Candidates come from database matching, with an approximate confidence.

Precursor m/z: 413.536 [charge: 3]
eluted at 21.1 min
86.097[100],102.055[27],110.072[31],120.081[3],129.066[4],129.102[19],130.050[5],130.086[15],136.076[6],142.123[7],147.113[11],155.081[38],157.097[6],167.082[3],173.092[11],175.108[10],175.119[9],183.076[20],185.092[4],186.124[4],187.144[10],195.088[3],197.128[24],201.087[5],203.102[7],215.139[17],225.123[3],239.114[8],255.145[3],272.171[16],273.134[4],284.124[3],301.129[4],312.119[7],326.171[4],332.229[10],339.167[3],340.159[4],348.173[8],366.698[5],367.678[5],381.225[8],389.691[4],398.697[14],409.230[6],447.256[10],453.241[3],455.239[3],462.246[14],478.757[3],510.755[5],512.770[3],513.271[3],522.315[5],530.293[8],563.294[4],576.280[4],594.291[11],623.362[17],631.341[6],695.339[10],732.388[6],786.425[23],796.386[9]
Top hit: EAEITTM[+15.9949]DGKK
How sure: confident, 99%
Modified residues: oxidation on M7 | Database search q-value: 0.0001 | Order not shown by the fragments: E1-A2, G9-K10
Marked peaks: 86.10 -> immonium L/I | 102.06 -> a1 | 129.10 -> y1-H2O | 130.09 -> y1-NH3 | 147.11 -> y1 | 173.09 -> a2 | 175.11 -> int. TT-CO | 183.08 -> b2-H2O | 185.09 -> int. TT-H2O | 186.12 -> int. GK | 201.09 -> b2 | 203.10 -> int. TT | 312.12 -> b3-H2O | 332.23 -> y3 | 339.17 -> y6-H2O++ | 348.17 -> y6++ | 366.70 -> y7-CH4SO++ | 389.69 -> y7-H2O++ | 398.70 -> y7++ | 447.26 -> y4 | 455.24 -> y8++ | 510.76 -> y9-H2O++ | 530.29 -> y5-CH4SO | 576.28 -> y5-H2O | 594.29 -> y5 | 631.34 -> y6-CH4SO | 695.34 -> y6 | 732.39 -> y7-CH4SO | 796.39 -> y7
Likely also present: ITTHYTIHPR, 3+, precursor 413.56. Ions: 175.12 -> y1 | 215.14 -> b2 | 272.17 -> y2 | 409.23 -> y3 | 522.32 -> y4 | 623.36 -> y5 | 786.43 -> y6

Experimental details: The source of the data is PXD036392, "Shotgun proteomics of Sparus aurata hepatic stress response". Origin (species): Sparus aurata. Conditions of this sample: material: liver; trial: overcrowding; time: 54 days. Cleavage enzyme: trypsin. Data acquired on Q Exactive.